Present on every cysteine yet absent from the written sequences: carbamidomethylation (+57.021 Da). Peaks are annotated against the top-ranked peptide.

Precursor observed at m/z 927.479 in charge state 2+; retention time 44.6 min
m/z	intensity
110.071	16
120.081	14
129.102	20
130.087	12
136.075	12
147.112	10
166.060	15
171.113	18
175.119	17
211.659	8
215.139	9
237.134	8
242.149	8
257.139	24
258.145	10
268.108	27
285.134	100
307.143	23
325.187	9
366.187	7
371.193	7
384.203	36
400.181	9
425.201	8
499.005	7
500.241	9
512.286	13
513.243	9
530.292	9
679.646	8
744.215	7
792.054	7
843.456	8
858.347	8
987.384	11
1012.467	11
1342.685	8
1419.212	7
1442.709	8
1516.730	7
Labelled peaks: 129.10 = y1-18 | 130.09 = y1-17 | 136.08 = imm. Y | 147.11 = y1 | 171.11 = b2 | 307.14 = y2 | 858.35 = y6 | 987.38 = y7 | 1442.71 = y11
Interpretation: VALQTLLKEYCEVCK
Reliability: 0.90
Also possible: none found
Modifications: only the fixed ones
Chemical formula: C81H136N20O25S2
Monoisotopic mass: 1852.9427 Da
Bonds covered: 6 of 14

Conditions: Recorded for this sample: run type: standard. How were the ions fragmented? By HCD. The sample consists of synthetic peptides.